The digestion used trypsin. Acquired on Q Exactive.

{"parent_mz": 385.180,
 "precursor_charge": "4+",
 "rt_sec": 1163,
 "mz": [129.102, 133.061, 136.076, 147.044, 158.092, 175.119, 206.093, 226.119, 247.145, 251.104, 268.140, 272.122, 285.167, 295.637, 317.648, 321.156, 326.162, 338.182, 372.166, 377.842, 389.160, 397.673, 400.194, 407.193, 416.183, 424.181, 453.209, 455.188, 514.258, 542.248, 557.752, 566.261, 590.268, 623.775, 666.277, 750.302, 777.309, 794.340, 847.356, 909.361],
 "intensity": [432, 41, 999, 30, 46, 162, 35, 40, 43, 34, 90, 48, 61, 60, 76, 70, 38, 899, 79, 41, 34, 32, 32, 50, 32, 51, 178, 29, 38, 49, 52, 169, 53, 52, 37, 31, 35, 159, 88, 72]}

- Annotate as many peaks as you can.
  imm(Y) 136.076
y1-NH3 158.092
y1 175.119
int. QR 285.167
y4^2 295.637
y2-NH3 321.156
y2 338.182
y8^3 377.842
int. DQR 400.194
b3 407.193
y9^3 416.183
y6^2 424.181
y3 453.209
int. QRPC[+57.0215] 542.248
y8-NH3^2 557.752
y8^2 566.261
y4 590.268
y9^2 623.775
y5 750.302
y6 847.356

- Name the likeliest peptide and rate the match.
  YKDQRPC[+57.0215]HDYR - 99%

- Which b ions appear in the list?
  b3.

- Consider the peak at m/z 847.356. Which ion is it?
  That's y6 at m/z 847.356, in other words the last 6 residues (PCHDYR), charge 1+.